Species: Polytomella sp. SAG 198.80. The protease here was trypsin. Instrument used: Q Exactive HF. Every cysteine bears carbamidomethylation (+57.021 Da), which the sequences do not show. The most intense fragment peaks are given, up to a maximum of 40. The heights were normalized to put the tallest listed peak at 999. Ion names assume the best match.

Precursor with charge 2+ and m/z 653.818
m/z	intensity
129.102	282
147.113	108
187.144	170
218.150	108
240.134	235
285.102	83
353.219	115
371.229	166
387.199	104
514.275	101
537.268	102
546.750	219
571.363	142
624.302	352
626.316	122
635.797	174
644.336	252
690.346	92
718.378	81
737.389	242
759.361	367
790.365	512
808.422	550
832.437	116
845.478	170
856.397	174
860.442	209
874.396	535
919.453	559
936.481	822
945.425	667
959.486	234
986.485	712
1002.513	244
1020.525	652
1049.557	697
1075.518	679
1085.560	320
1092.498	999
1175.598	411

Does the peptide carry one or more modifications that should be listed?
None.

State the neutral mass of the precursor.
Result 1305.621 Da; calc: (m/z − 1.00728) × 2.

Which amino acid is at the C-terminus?
Arginine [R].

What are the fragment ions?
- y9, 1092.498
- y8, 945.425
- y7, 874.396
- y6, 759.361
- y5, 644.336
- y9 2+, 546.750
- a2, 187.144
- y5-H2O, 626.316
- y3, 387.199

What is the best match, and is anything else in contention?
TLFADDEKPDR (0.99)

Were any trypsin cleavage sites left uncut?
Count: 0.

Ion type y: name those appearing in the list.
y3, y5, y6, y7, y8 and y9.

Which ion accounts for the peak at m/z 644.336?
Assignment for m/z 644.336: y5, i.e. the last 5 residues (EKPDR), charge 1+.